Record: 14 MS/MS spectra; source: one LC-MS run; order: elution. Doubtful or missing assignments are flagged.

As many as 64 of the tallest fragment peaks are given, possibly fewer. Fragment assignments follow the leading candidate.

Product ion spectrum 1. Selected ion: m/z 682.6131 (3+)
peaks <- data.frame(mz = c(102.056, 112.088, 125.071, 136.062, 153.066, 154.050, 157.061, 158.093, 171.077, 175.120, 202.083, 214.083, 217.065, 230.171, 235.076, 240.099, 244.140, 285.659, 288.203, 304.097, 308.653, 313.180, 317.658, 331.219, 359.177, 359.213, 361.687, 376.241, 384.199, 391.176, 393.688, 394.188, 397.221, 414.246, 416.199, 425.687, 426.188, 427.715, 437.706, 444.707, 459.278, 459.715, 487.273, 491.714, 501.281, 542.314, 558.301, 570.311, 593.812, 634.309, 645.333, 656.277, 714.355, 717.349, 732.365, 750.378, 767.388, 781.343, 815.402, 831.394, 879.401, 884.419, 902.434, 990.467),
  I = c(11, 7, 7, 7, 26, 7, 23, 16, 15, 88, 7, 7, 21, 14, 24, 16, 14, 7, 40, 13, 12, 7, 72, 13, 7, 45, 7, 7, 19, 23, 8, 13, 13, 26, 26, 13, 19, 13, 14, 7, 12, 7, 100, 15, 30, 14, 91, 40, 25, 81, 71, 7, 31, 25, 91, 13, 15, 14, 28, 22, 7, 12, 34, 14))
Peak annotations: 175.120 -> y1+ +R | 288.203 -> y2+ +L | 656.277 -> y6+ | 359.213 -> b1+ +[+229.1629]-E | 487.273 -> b2+ +Q | 158.093 -> y1-NH3+ | 414.246 -> y4-H3PO4+ | 501.281 -> y5-H3PO4+ | 558.301 -> y6-H3PO4+ | 645.333 -> y7-H3PO4+ | 732.365 -> y8-H3PO4+ | 331.219 -> a1+ | 459.278 -> a2+ | 202.083 -> int GSG | 102.056 -> imm. E | 112.088 -> imm. R-NH3 | 230.171 -> tag ion
Best hit: [+229.1629]-EQMMNS[+79.9663]SVSSGSGS[+79.9663]LR (0.60); or [+229.1629]-EQMMNSS[+79.9663]VSSGSGS[+79.9663]LR (0.35)
Protein's organism: Mus musculus
Neutral mass: 2044.817 Da

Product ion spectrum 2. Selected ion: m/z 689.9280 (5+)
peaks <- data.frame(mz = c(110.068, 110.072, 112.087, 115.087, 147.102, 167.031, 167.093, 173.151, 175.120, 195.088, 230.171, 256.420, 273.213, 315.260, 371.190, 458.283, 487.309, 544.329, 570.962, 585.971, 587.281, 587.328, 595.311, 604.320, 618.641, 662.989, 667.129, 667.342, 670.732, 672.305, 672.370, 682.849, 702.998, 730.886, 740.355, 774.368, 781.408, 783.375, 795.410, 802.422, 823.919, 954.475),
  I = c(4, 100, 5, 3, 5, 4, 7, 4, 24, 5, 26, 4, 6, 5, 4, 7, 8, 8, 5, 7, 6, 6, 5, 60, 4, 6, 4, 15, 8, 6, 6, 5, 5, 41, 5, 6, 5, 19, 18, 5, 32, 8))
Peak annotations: 175.120 -> y1+ +R | 587.328 -> y6+ | 954.475 -> y9+ +HTE | 604.320 -> y11++ +PR | 458.283 -> b2+ +[+229.1629]-ID | 487.309 -> b5++ +ASK[+229.1629] | 544.329 -> b6++ +N | 730.886 -> b9++ +EED | 795.410 -> b10++ +E | 823.919 -> b11++ +G | 315.260 -> a1+ | 167.093 -> int GH-CO | 195.088 -> int GH | 110.072 -> imm. H | 112.087 -> imm. R-NH3 | 230.171 -> tag ion
Best hit: [+229.1629]-IDASK[+229.1629]NEEDEGHSNSS[+79.9663]PRHTEAAAAQR (0.80)
Neutral mass: 3444.604 Da

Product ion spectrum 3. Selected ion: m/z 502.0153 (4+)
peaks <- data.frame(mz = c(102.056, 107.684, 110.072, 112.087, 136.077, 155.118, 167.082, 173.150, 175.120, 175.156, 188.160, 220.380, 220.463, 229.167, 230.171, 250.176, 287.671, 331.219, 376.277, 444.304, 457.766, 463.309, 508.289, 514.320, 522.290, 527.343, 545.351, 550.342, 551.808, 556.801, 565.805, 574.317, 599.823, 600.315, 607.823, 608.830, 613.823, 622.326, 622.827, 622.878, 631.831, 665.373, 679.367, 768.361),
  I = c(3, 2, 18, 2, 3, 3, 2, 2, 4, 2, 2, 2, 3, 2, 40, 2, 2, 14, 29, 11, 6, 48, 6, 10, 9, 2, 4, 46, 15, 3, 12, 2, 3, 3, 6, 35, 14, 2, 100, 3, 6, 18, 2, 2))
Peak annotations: 376.277 -> y1+ +K[+229.1629] | 463.309 -> y2+ +S | 550.342 -> y3+ +S | 331.219 -> b1+ +[+229.1629]-T | 444.304 -> b2+ +L | 545.351 -> b3+ +T | 527.343 -> b3-H2O+ | 457.766 -> b7-H3PO4++ | 522.290 -> b8-H3PO4++ | 565.805 -> b9-H3PO4++ | 622.827 -> b10-H3PO4++ | 679.367 -> b11-H3PO4++ | 102.056 -> imm. E | 112.087 -> imm. R-NH3 | 230.171 -> tag ion
Best hit: [+229.1629]-TLTS[+79.9663]GSRESNISSK[+229.1629] (0.55); or [+229.1629]-TLTSGS[+79.9663]RESNISSK[+229.1629] (0.40)
Protein's organism: Mus musculus
Neutral mass: 2004.032 Da

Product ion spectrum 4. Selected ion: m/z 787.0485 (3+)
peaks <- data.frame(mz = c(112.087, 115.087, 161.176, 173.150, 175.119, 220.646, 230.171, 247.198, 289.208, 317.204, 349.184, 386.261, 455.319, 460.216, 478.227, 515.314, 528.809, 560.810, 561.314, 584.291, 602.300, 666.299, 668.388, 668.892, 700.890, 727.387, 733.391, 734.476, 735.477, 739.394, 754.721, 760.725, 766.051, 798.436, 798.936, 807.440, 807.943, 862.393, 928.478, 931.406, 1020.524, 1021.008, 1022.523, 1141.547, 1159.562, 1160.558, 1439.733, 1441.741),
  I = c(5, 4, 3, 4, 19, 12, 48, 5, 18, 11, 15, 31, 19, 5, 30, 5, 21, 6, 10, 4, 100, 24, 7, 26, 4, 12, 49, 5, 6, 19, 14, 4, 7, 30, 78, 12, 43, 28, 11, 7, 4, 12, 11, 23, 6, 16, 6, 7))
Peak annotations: 175.119 -> y1+ +R | 349.184 -> y3+ +SS | 478.227 -> y4+ +E | 862.393 -> y8+ | 317.204 -> b1+ +[+229.1629]-S | 666.299 -> b4+ +M[+15.9949]SD | 560.810 -> b6++ +PK[+229.1629] | 460.216 -> y4-H2O+ | 931.406 -> y9-H3PO4+ | 1141.547 -> y11-H3PO4+ | 798.436 -> y13-H3PO4++ | 602.300 -> b4-CH4SO+ | 289.208 -> a1+ | 112.087 -> imm. R-NH3 | 230.171 -> tag ion
Best hit: [+229.1629]-SM[+15.9949]SDPK[+229.1629]PLS[+79.9663]PTADESSR (0.98)
Protein's organism: Mus musculus
Neutral mass: 2358.124 Da

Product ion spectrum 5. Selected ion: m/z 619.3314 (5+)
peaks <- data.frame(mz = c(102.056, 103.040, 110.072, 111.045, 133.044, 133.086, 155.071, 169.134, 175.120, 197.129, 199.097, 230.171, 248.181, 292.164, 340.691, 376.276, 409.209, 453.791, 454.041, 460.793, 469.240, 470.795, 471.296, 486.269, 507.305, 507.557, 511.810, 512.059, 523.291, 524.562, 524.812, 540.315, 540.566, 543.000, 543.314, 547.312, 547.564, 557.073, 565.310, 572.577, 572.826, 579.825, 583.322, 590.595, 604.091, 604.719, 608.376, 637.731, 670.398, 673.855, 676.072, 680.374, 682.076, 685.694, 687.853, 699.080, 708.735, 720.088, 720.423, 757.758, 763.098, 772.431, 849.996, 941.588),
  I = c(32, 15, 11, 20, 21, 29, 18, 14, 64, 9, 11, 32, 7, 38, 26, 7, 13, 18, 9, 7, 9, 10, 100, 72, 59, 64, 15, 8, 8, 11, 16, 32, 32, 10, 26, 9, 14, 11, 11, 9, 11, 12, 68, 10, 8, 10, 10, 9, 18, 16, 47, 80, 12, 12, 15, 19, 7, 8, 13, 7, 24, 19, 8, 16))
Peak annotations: 175.120 -> y1+ +R | 486.269 -> y4+ +PVD | 583.322 -> y5+ +P | 292.164 -> y5++ | 680.374 -> y6+ +P | 340.691 -> y6++ | 708.735 -> b15+++ | 469.240 -> y4-NH3+ | 565.310 -> y5-H2O+ | 941.588 -> b5-H3PO4+ | 471.296 -> b5-H3PO4++ | 409.209 -> int PPVD | 102.056 -> imm. E | 133.044 -> imm. C(cam) | 230.171 -> tag ion
Best hit: [+229.1629]-SS[+79.9663]PK[+229.1629]TPPRRPVPVADC[+57.0215]EPPPVDR (0.45); or [+229.1629]-SSPK[+229.1629]T[+79.9663]PPRRPVPVADC[+57.0215]EPPPVDR (0.35); or [+229.1629]-S[+79.9663]SPK[+229.1629]TPPRRPVPVADC[+57.0215]EPPPVDR (0.10)
Protein's organism: Mus musculus
Neutral mass: 3091.621 Da

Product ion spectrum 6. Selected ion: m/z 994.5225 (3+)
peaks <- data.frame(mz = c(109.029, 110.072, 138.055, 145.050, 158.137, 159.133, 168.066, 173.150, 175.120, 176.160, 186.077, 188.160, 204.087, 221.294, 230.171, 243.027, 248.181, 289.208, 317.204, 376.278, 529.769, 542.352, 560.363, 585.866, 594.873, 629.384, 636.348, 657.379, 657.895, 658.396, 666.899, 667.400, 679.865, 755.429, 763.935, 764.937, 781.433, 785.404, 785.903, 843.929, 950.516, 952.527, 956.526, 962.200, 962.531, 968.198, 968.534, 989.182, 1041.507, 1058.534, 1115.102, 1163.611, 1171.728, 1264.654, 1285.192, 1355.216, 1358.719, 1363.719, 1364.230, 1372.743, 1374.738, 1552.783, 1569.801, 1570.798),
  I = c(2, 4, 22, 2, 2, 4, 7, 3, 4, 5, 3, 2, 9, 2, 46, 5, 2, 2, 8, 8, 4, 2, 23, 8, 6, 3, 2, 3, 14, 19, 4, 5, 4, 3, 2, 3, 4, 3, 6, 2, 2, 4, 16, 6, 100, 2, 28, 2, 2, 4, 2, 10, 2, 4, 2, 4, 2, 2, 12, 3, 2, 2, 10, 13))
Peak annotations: 376.278 -> y1+ +K[+229.1629] | 560.363 -> y3+ +PS | 317.204 -> b1+ +[+229.1629]-S | 1058.534 -> b7+ | 529.769 -> b7++ | 1569.801 -> b12+ | 785.404 -> b12++ | 542.352 -> y3-H2O+ | 629.384 -> y4-H3PO4+ | 585.866 -> y7-H3PO4++ | 657.895 -> y9-H3PO4++ | 763.935 -> y11-H3PO4++ | 1041.507 -> b7-NH3+ | 1552.783 -> b12-NH3+ | 289.208 -> a1+ | 230.171 -> tag ion | 658.396 -> y9-H3PO4++ iso1 | 785.903 -> b12++ iso1 | 1570.798 -> b12+ iso1
Best hit: [+229.1629]-SPERTEEVLSPDGSPSK[+229.1629]S[+79.9663]PSK[+229.1629] (0.55); or [+229.1629]-SPERTEEVLSPDGS[+79.9663]PSK[+229.1629]SPSK[+229.1629] (0.30)
Protein's organism: Mus musculus
Neutral mass: 2980.546 Da

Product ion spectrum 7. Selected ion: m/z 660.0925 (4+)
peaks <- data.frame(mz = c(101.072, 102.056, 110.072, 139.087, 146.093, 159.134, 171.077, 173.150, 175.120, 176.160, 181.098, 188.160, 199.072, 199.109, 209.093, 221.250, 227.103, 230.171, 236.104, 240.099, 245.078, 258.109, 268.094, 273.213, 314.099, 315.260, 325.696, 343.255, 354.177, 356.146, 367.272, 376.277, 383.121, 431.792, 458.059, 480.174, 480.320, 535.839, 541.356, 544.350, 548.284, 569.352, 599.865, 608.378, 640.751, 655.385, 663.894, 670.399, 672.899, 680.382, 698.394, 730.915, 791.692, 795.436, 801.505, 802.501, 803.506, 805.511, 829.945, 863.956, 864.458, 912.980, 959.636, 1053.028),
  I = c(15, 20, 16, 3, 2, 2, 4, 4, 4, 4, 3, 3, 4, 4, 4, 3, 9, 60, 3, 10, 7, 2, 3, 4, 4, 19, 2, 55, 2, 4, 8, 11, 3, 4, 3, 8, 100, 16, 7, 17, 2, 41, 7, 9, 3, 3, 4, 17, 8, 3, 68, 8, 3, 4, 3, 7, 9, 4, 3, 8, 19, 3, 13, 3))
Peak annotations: 376.277 -> y1+ +K[+229.1629] | 367.272 -> y2++ +K[+229.1629] | 431.792 -> y3++ +E | 959.636 -> y4+ +P | 480.320 -> y4++ | 544.350 -> y5++ +Q | 608.378 -> y6++ +Q | 672.899 -> y7++ +E | 343.255 -> b1+ +[+229.1629]-L | 569.352 -> b3+ +PE | 698.394 -> b4+ +E | 535.839 -> y5-NH3++ | 599.865 -> y6-NH3++ | 663.894 -> y7-H2O++ | 829.945 -> y10-NH3++ | 680.382 -> b4-H2O+ | 315.260 -> a1+ | 541.356 -> a3+ | 670.399 -> a4+ | 199.109 -> int PE-CO | 209.093 -> int PE-H2O | 227.103 -> int PE | 240.099 -> int EQ-H2O | 245.078 -> int ED | 258.109 -> int EQ | 354.177 -> int QQP | 356.146 -> int PEE | 101.072 -> imm. Q | 102.056 -> imm. E | 230.171 -> tag ion
Best hit: [+229.1629]-LPEEPS[+79.9663]SEDEQQPEK[+229.1629]K[+229.1629] (0.65); or [+229.1629]-LPEEPSS[+79.9663]EDEQQPEK[+229.1629]K[+229.1629] (0.30)
Protein's organism: Mus musculus
Neutral mass: 2636.341 Da

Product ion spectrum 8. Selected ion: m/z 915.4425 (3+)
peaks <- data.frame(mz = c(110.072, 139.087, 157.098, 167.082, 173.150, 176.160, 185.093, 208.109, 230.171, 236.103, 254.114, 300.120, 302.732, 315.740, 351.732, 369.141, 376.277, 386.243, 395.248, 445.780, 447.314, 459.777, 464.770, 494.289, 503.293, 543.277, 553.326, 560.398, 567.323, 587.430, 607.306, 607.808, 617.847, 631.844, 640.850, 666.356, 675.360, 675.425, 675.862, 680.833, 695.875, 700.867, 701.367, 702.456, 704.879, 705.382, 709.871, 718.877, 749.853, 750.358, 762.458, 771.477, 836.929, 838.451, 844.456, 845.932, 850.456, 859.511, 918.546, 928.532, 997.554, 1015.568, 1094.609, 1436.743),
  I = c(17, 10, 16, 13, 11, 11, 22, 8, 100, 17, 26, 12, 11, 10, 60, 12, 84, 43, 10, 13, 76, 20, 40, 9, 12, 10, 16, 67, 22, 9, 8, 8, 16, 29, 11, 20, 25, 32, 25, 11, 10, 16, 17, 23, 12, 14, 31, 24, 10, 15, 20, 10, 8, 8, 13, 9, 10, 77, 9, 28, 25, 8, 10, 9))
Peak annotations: 376.277 -> y1+ +K[+229.1629] | 447.314 -> y2+ +A | 560.398 -> y3+ +L | 675.425 -> y4+ +D | 762.458 -> y5+ +S | 859.511 -> y6+ +P | 587.430 -> b1+ +[+229.1629]-K[+229.1629] | 702.456 -> b2+ +D | 351.732 -> b2++ | 680.833 -> b7++ | 928.532 -> y7-H3PO4+ | 464.770 -> y7-H3PO4++ | 1015.568 -> y8-H3PO4+ | 771.477 -> b3-H3PO4+ | 386.243 -> b3-H3PO4++ | 918.546 -> b4-H3PO4+ | 459.777 -> b4-H3PO4++ | 503.293 -> b5-H3PO4++ | 543.277 -> b5-H2O++ | 567.323 -> b6-H3PO4++ | 607.306 -> b6-H2O++ | 631.844 -> b7-H3PO4++ | 675.360 -> b8-H3PO4++ | 1436.743 -> b9-H3PO4+ | 718.877 -> b9-H3PO4++ | 157.098 -> int SP-CO | 167.082 -> int SP-H2O | 185.093 -> int SP | 300.120 -> int PSD | 230.171 -> tag ion | 607.808 -> b6-H2O++ iso1 | 675.862 -> b8-H3PO4++ iso1
Best hit: [+229.1629]-K[+229.1629]DS[+79.9663]FSQESSPSS[+79.9663]PSDLAK[+229.1629] (0.90)
Protein's organism: Mus musculus
Neutral mass: 2743.306 Da

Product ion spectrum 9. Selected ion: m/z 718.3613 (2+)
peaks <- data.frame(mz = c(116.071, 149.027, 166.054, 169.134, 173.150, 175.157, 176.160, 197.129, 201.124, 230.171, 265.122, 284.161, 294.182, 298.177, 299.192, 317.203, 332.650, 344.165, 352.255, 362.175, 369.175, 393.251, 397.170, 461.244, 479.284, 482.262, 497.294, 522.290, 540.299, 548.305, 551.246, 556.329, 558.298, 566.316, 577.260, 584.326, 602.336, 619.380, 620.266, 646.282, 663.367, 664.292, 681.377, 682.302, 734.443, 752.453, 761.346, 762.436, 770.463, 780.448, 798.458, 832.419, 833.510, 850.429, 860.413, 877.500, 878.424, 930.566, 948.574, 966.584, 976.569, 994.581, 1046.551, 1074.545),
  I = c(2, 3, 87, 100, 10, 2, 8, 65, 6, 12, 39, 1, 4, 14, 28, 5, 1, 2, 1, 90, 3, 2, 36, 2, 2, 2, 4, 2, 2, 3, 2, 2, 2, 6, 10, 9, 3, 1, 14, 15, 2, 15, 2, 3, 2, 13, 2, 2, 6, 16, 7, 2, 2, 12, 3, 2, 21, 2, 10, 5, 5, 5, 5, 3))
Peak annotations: 166.054 -> y1+ +M[+15.9949] | 265.122 -> y2+ +V | 362.175 -> y3+ +P | 461.244 -> y4+ +V | 558.298 -> y5+ +P | 397.170 -> b1+ +[+229.1629]-S[+79.9663] | 682.302 -> b4+ +PTS | 878.424 -> b6+ +PV | 1074.545 -> b8+ +PV | 201.124 -> y2-CH4SO+ | 298.177 -> y3-CH4SO+ | 344.165 -> y3-H2O+ | 497.294 -> b3-H3PO4+ | 577.260 -> b3-H2O+ | 584.326 -> b4-H3PO4+ | 664.292 -> b4-H2O+ | 681.377 -> b5-H3PO4+ | 761.346 -> b5-H2O+ | 780.448 -> b6-H3PO4+ | 860.413 -> b6-H2O+ | 877.500 -> b7-H3PO4+ | 976.569 -> b8-H3PO4+ | 369.175 -> a1+ | 850.429 -> a6+ | 1046.551 -> a8+ | 169.134 -> int PV-CO | 197.129 -> int PV | 284.161 -> int SPV | 294.182 -> int PVP | 393.251 -> int PVPV | 482.262 -> int PTSPV | 230.171 -> tag ion
Best hit: [+229.1629]-S[+79.9663]PTSPVPVPVM[+15.9949] (0.85); or [+229.1629]-SPT[+79.9663]SPVPVPVM[+15.9949] (0.10)
Protein's organism: Mus musculus
Neutral mass: 1434.708 Da

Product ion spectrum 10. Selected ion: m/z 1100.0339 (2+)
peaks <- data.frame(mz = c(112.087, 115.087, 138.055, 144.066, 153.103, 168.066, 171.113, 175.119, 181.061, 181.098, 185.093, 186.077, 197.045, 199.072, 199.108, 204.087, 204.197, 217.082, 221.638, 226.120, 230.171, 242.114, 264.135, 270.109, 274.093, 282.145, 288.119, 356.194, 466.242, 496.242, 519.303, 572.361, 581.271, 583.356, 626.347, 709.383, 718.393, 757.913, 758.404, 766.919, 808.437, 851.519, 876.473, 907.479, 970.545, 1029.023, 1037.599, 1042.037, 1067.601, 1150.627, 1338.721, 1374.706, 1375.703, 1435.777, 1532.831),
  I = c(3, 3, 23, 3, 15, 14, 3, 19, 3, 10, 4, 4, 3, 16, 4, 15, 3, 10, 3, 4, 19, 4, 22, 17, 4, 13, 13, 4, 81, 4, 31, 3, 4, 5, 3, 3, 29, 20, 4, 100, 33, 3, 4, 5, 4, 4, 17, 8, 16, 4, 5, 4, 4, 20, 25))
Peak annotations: 175.119 -> y1+ +R | 466.242 -> y4+ +GFS | 581.271 -> y5+ +D | 1037.599 -> y7+ +K[+229.1629]V | 626.347 -> y9++ +VD | 1338.721 -> y10+ +S | 1435.777 -> y11+ +P | 718.393 -> y11++ | 1532.831 -> y12+ +P | 766.919 -> y12++ | 217.082 -> b2+ +[+42.0106]-SS | 288.119 -> b3+ +A | 709.383 -> y11-H2O++ | 757.913 -> y12-H2O++ | 758.404 -> y12-NH3++ | 808.437 -> y13-H3PO4++ | 199.072 -> b2-H2O+ | 270.109 -> b3-H2O+ | 171.113 -> int PT-CO | 181.098 -> int PT-H2O | 185.093 -> int PS | 199.108 -> int PT | 264.135 -> int PPS-H2O | 282.145 -> int PPS | 496.242 -> int PPSVD | 572.361 -> int VDK[+229.1629] | 112.087 -> imm. R-NH3 | 230.171 -> tag ion
Best hit: [+42.0106]-SSAPTT[+79.9663]PPSVDK[+229.1629]VDGFSR (0.98)
Protein's organism: Mus musculus
Neutral mass: 2198.053 Da

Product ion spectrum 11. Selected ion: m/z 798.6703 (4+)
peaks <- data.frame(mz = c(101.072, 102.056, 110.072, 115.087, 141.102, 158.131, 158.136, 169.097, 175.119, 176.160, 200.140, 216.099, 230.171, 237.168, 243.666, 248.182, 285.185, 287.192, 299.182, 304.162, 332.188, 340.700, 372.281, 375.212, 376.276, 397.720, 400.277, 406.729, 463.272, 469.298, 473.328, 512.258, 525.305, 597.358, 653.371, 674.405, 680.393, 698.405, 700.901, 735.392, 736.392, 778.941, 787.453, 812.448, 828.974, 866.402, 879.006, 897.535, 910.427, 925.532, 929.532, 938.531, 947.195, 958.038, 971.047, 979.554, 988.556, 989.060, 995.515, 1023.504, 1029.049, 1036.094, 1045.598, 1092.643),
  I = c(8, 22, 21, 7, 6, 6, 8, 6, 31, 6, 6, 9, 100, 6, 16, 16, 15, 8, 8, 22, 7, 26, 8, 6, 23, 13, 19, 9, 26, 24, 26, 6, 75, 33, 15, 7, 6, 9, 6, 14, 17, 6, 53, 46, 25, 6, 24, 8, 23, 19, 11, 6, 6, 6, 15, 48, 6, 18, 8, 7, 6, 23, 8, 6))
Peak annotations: 175.119 -> y1+ +R | 304.162 -> y2+ +E | 674.405 -> y7++ | 787.453 -> y9++ +PE | 525.305 -> y9+++ | 287.192 -> b1+ +[+229.1629]-G | 400.277 -> b2+ +I | 910.427 -> b6+ | 1023.504 -> b7+ +L | 778.941 -> y9-NH3++ | 828.974 -> y10-H3PO4++ | 979.554 -> y13-H3PO4++ | 1036.094 -> y14-H3PO4++ | 1092.643 -> y15-H3PO4++ | 469.298 -> b3-H3PO4+ | 597.358 -> b4-H3PO4+ | 698.405 -> b5-H3PO4+ | 812.448 -> b6-H3PO4+ | 925.532 -> b7-H3PO4+ | 372.281 -> a2+ | 995.515 -> a7+ | 216.099 -> int TN | 101.072 -> imm. Q | 102.056 -> imm. E | 230.171 -> tag ion
Best hit: [+229.1629]-GIS[+79.9663]QTNLITTVT[+79.9663]PEK[+229.1629]K[+229.1629]AEEER (0.90)
Neutral mass: 3190.652 Da

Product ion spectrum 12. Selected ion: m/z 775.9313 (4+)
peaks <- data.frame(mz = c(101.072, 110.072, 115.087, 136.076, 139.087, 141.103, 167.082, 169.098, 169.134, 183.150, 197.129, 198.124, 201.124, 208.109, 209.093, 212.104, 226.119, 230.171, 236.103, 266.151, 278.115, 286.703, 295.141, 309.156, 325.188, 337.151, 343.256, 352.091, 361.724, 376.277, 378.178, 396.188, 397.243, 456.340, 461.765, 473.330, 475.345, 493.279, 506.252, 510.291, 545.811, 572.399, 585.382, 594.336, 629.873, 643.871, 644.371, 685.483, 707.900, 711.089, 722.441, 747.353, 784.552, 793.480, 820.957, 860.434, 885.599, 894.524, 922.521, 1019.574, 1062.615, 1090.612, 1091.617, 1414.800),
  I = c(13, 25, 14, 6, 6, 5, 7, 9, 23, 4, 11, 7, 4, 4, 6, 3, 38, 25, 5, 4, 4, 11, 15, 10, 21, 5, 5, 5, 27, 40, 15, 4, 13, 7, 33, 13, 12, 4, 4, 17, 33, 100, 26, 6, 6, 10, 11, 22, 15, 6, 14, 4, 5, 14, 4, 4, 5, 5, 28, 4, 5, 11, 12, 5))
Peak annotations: 376.277 -> y1+ +K[+229.1629] | 475.345 -> y2+ +V | 572.399 -> y3+ +P | 286.703 -> y3++ | 685.483 -> y4+ +L | 784.552 -> y5+ +V | 885.599 -> y6+ +T | 343.256 -> b1+ +[+229.1629]-L | 456.340 -> b2+ +L | 585.382 -> b3+ +E | 722.441 -> b4+ +H | 361.724 -> b4++ | 793.480 -> b5+ +A | 397.243 -> b5++ | 922.521 -> b6+ +E | 461.765 -> b6++ | 1019.574 -> b7+ +P | 510.291 -> b7++ | 1090.612 -> b8+ +A | 545.811 -> b8++ | 594.336 -> b9++ +P | 643.871 -> b10++ +V | 1414.800 -> b11+ +Q | 707.900 -> b11++ | 894.524 -> a6+ | 1062.615 -> a8+ | 141.103 -> int PA-CO | 169.098 -> int PA | 169.134 -> int PV-CO | 197.129 -> int PV | 198.124 -> int QP-CO | 201.124 -> int TV | 226.119 -> int QP | 266.151 -> int PAP | 325.188 -> int PVQ | 352.091 -> int PSS[+79.9663] | 493.279 -> int PAPVQ | 101.072 -> imm. Q | 110.072 -> imm. H | 230.171 -> tag ion | 644.371 -> b10++ iso1 | 1091.617 -> b8+ iso1
Best hit: [+229.1629]-LLEHAEPAPVQPQPSS[+79.9663]PQTVLPVK[+229.1629] (0.80); or [+229.1629]-LLEHAEPAPVQPQPS[+79.9663]SPQTVLPVK[+229.1629] (0.20)
Protein's organism: Mus musculus
Neutral mass: 3099.696 Da

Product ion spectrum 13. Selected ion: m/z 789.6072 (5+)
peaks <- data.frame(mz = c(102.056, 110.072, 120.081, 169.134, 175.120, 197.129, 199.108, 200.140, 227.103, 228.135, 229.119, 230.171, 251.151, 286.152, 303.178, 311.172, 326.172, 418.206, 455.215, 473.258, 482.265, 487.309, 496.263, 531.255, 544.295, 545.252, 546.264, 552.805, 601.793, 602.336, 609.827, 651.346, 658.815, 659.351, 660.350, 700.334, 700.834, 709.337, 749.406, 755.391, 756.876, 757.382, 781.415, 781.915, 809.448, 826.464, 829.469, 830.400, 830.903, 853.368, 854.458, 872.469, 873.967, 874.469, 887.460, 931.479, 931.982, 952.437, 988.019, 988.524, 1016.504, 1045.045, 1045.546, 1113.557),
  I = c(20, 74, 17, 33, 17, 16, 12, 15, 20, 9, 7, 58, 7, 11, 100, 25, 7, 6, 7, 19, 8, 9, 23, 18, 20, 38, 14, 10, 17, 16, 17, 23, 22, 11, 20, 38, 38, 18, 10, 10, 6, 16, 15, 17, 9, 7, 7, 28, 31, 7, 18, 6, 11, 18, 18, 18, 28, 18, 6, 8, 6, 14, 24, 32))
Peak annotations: 175.120 -> y1+ +R | 303.178 -> y2+ +Q | 418.206 -> y3+ +D | 546.264 -> y4+ +Q | 659.351 -> y5+ +L | 887.460 -> y7+ +VE | 1016.504 -> y8+ +E | 1113.557 -> y9+ +P | 809.448 -> y11++ +K[+229.1629]F | 873.967 -> y12++ +E | 931.479 -> y13++ +D | 988.019 -> y14++ +I | 1045.045 -> y15++ +N | 853.368 -> b6+ | 952.437 -> b7+ +V | 545.252 -> b8++ +H | 601.793 -> b9++ +I | 658.815 -> b10++ +N | 709.337 -> b11++ +T | 830.400 -> b13++ +IE | 286.152 -> y2-NH3+ | 473.258 -> b3-H3PO4+ | 544.295 -> b4-H3PO4+ | 755.391 -> b6-H3PO4+ | 854.458 -> b7-H3PO4+ | 496.263 -> b8-H3PO4++ | 552.805 -> b9-H3PO4++ | 609.827 -> b10-H3PO4++ | 660.350 -> b11-H3PO4++ | 700.334 -> b11-H2O++ | 756.876 -> b12-H2O++ | 781.415 -> b13-H3PO4++ | 169.134 -> int PV-CO | 197.129 -> int PV | 199.108 -> int EP-CO | 200.140 -> int IN-CO | 227.103 -> int EP | 228.135 -> int IN | 229.119 -> int ID | 251.151 -> int HI | 311.172 -> int PNV | 326.172 -> int EPV | 455.215 -> int PEVE | 487.309 -> int EK[+229.1629] | 602.336 -> int DEK[+229.1629] | 749.406 -> int DEK[+229.1629]F | 102.056 -> imm. E | 110.072 -> imm. H | 120.081 -> imm. F | 230.171 -> tag ion | 700.834 -> b11-H2O++ iso1 | 781.915 -> b13-H3PO4++ iso1 | 830.903 -> b13++ iso1 | 874.469 -> y12++ iso1 | 931.982 -> y13++ iso1 | 988.524 -> y14++ iso1 | 1045.546 -> y15++ iso1
Best hit: [+229.1629]-SSS[+79.9663]APNVHINTIEPVNIDEK[+229.1629]FPEVELQDQR (0.45); or [+229.1629]-S[+79.9663]SSAPNVHINTIEPVNIDEK[+229.1629]FPEVELQDQR (0.30); or [+229.1629]-SS[+79.9663]SAPNVHINTIEPVNIDEK[+229.1629]FPEVELQDQR (0.25)
Protein's organism: Mus musculus
Neutral mass: 3943.000 Da

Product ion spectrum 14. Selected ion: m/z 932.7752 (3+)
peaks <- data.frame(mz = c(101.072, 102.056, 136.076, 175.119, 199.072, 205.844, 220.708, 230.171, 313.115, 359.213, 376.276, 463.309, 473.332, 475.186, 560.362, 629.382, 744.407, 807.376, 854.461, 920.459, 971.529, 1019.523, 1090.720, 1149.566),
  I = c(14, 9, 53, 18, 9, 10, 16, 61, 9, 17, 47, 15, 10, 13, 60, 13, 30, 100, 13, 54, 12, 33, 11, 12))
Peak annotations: 376.276 -> y1+ +K[+229.1629] | 463.309 -> y2+ +S | 560.362 -> y3+ +P | 359.213 -> b1+ +[+229.1629]-E | 807.376 -> b5+ | 920.459 -> b6+ +L | 1019.523 -> b7+ +V | 629.382 -> y4-H3PO4+ | 744.407 -> y5-H3PO4+ | 971.529 -> y7-H3PO4+ | 101.072 -> imm. Q | 102.056 -> imm. E | 136.076 -> imm. Y | 230.171 -> tag ion
Best hit: [+229.1629]-EFGEDLVEQNSSYVQDS[+79.9663]PSK[+229.1629] (0.99)
Protein's organism: Mus musculus
Neutral mass: 2795.304 Da

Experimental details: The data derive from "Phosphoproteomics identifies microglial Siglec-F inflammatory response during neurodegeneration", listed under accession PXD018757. Sample from Mus musculus. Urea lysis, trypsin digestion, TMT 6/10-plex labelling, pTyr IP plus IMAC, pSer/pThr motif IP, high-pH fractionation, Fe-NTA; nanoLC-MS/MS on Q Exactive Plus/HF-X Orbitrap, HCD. Experimental condition: method: TMT labelled, phosphopeptide enrichment, LC-MS/MS. The protein sample was treated with trypsin for digestion. Which fragmentation method? HCD.